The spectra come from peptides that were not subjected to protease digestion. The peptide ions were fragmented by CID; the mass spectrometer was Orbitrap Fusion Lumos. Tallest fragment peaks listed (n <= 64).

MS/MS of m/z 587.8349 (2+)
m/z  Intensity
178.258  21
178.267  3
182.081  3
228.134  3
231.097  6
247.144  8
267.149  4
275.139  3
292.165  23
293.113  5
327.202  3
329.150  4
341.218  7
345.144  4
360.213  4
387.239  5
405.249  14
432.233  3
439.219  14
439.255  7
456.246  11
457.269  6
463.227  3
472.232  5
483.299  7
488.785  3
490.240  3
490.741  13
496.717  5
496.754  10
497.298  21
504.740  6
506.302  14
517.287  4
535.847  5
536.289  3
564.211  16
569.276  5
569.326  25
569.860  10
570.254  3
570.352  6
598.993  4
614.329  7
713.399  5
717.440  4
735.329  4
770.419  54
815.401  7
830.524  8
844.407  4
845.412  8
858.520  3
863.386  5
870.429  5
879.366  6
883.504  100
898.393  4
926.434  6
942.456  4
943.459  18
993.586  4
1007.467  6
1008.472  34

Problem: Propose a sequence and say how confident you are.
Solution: {"YKLGVRLYY": "99%"}

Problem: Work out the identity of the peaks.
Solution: y1 at 182.08 | b2-NH3 at 275.14 | b2 at 292.17 | y2 at 345.14 | b3-H2O at 387.24 | b3 at 405.25 | b8-NH3++ at 488.79 | b8++ at 497.30 | y8++ at 506.30 | y4 at 614.33 | y5 at 713.40 | b6 at 717.44 | y6 at 770.42 | b7 at 830.52 | y7 at 883.50 | b8 at 993.59

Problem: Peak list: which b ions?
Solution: b2, b3, b6, b7 and b8.

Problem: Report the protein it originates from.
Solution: Retinoblastoma-associated protein (RB1, P06400), residues 446 to 454.

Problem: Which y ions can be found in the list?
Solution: y1, y2, y4, y5, y6, y7 and y8.